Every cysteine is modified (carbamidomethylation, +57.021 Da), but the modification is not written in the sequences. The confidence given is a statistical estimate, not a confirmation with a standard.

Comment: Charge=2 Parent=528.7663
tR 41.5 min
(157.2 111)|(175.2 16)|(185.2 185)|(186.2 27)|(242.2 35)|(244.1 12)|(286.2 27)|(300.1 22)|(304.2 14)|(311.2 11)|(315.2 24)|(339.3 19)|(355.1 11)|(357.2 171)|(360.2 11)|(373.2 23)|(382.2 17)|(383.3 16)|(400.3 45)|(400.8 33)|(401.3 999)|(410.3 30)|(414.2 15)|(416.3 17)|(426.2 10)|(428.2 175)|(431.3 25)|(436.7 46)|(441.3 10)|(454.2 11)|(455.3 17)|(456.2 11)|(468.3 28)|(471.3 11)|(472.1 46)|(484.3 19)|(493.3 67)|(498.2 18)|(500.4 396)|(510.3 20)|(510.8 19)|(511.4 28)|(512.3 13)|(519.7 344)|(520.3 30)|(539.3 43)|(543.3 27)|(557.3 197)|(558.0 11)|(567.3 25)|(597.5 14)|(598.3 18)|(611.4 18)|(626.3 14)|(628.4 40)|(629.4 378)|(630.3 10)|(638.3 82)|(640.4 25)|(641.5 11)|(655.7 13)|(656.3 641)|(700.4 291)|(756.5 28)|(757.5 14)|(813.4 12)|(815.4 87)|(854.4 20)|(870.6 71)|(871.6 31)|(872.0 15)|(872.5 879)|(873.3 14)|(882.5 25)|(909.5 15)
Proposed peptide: ALGDAEVPER, probability 0.99
Modified residues: none
Molecular formula: C44H73N13O17
Calculated mass: 1055.5247 Da
Share of listed intensity explained: 85%
Backbone bonds with an ion: 8 of 9
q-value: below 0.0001
Protein match: Acetyl-CoA carboxylase (AB1Y20_014521, A0AB34IBJ9)
Order not shown by the fragments: P8-E9
Peak identities:
401.3  y3
872.5  y8
656.3  b7
500.4  y4
629.4  y5
519.7  precursor-H2O^2
700.4  y6
557.3  b6
185.2  b2
428.2  b5
357.2  b4
157.2  a2
815.4  y7
638.3  b7-H2O
493.3  y9^2
436.7  y8^2
400.3  a5
539.3  b6-H2O
628.4  a7
242.2  b3
410.3  b5-H2O
286.2  y2-H2O
882.5  b9
315.2  y5^2
873.3  y8 13C
630.3  y5 13C

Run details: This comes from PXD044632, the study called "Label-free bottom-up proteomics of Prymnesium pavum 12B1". In terms of species, the sample is from Prymnesium parvum. The sample: strain: 12B1; material: lyophilized cell pellet; extract: tryptic peptides (urea/SDS lysate). Enzyme: trypsin. MS2 spectra: CID, acquired on Orbitrap Fusion. MS2 resolution: low (0.5 m/z tolerance).